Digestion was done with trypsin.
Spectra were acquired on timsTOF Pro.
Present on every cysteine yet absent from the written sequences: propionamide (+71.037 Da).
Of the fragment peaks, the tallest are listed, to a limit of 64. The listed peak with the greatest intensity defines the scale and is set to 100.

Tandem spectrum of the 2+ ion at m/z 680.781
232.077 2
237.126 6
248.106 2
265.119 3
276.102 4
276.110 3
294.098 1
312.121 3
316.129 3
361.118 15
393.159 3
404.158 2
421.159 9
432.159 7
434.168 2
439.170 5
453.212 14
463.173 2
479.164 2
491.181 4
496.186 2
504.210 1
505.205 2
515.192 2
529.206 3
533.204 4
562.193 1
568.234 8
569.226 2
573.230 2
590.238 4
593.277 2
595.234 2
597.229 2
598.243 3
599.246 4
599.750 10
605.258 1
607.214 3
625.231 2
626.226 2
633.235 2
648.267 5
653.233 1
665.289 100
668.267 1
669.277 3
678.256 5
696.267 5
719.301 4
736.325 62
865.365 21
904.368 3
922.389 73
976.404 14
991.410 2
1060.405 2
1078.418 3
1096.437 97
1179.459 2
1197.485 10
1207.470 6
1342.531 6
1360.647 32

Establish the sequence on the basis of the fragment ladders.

The neutral mass is 1359.547 Da for the 2+ precursor at m/z 680.781.

y ladder, starting at 19.018 for water plus a proton, read from the C-terminus:
y? 453.212: +434.194 = an unassigned stretch
y? 568.234: +115.022 = D
y? 665.289: +97.055 = P
y? 736.325: +71.036 = A
y? 865.365: +129.040 = E
y? 922.389: +57.024 = G
y? 1096.437: +174.048 = C(+71.04)
y? 1197.485: +101.048 = T
Subtracting the last y ion from MH+: 163.07 = Y

Here is the b series, read from the N-terminus and starting from a proton (1.007):
b2 265.119: +264.112 = a gap that fits T + Y (order open)
b3 439.170: +174.051 = C(+71.04)
b4 496.186: +57.016 = G
b5 625.231: +129.045 = E
b6 696.267: +71.036 = A

From these steps alone: YTCGEAPD[434.194].

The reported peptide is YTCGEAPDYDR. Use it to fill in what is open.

434.194 = YDR (calculated 434.191)
Total: 1359.540 Da calculated, 1359.547 Da from the precursor.

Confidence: 99%
Explained peaks:
- internal CG, 232.077
- a2, 237.126
- internal TC-CO, 248.106
- b2, 265.119
- internal TC, 276.102
- internal CGE, 361.118
- b3-H2O, 421.159
- b3, 439.170
- y3, 453.212
- internal PDYD, 491.181
- b4, 496.186
- y4, 568.234
- y10-H2O(2+), 590.238
- y10(2+), 599.246
- b5-H2O, 607.214
- b5, 625.231
- y5-NH3, 648.267
- y5, 665.289
- a6, 668.267
- b6-H2O, 678.256
- b6, 696.267
- y6-NH3, 719.301
- y6, 736.325
- y7, 865.365
- y8, 922.389
- y9-H2O, 1078.418
- y9, 1096.437
- y10, 1197.485